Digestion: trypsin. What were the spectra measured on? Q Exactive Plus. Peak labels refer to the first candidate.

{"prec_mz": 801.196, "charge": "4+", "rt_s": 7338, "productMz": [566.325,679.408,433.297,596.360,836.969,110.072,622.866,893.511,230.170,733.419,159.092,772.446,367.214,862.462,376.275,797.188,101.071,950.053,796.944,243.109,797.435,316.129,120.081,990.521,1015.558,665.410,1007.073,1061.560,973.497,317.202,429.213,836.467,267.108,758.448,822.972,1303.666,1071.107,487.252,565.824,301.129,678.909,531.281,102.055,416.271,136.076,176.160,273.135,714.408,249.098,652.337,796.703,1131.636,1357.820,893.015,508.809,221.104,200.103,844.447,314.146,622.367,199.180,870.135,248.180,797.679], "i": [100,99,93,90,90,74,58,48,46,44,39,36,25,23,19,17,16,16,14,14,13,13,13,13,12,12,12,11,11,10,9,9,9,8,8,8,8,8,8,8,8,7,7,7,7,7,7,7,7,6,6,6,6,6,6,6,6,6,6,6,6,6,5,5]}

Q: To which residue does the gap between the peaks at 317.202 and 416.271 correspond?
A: The gap equals 99.069 and corresponds to valine (V), which has a residue mass of 99.068.

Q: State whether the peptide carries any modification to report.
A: Yes - a TMT 6/10/11-plex tag on the N-terminus, a TMT 6/10/11-plex tag on K5 and a TMT 6/10/11-plex tag on K22.

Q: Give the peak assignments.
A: y1 +K[TMT6plex] at 376.275 | y2 +G at 433.297 | y3 +Y at 596.360 | y4 +H at 733.419 | y4++ at 367.214 | y5 +E at 862.462 | y6 +Q at 990.521 | y7 +A at 1061.560 | y7++ at 531.281 | y9 +NQ at 1303.666 | y9++ at 652.337 | b1 +[TMT6plex]-S at 317.202 | b2 +V at 416.271 | b6++ at 508.809 | b7 +D at 1131.636 | b7++ at 566.325 | b8++ +L at 622.866 | b9 +I at 1357.820 | b9++ at 679.408 | b10++ +W at 772.446 | b11++ +E at 836.969 | b12++ +L at 893.511 | b13++ +L at 950.053 | b14++ +N at 1007.073 | b15++ +Q at 1071.107 | y5-H2O at 844.447 | y6-NH3 at 973.497 | y6-NH3++ at 487.252 | p-NH3++++ at 796.944 | internal QA at 200.103 | internal NQ at 243.109 | internal EH-H2O at 249.098 | internal EH at 267.108 | internal HY-CO at 273.135 | internal HY at 301.129 | internal NQA at 314.146 | internal WE at 316.129 | internal IWE at 429.213 | Q immonium at 101.071 | E immonium at 102.055 | H immonium at 110.072 | Y immonium at 136.076 | W immonium at 159.092 | tag ion at 230.170 | p-NH3++++ isotope at 797.188 | p-NH3++++ 2nd isotope at 797.435 | p-NH3++++ 3rd isotope at 797.679

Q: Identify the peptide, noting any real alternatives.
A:
1. [TMT6plex]-SVGGK[TMT6plex]EDLIWELLNQAQEHYGK[TMT6plex] [high]

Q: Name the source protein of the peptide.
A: Serotransferrin (INHCA, A0A8C0TKF4), residues 328 to 349 (other genes whose proteins hold it: 1).

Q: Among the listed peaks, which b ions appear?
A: b1, b2, b6, b7, b8, b9, b10, b11, b12, b13, b14 and b15.

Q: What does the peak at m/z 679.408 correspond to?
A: The peak at m/z 679.408 is b9++: the first 9 residues (SVGGKEDLI), charge 2+.

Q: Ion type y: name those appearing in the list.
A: y1, y2, y3, y4, y5, y6, y7 and y9.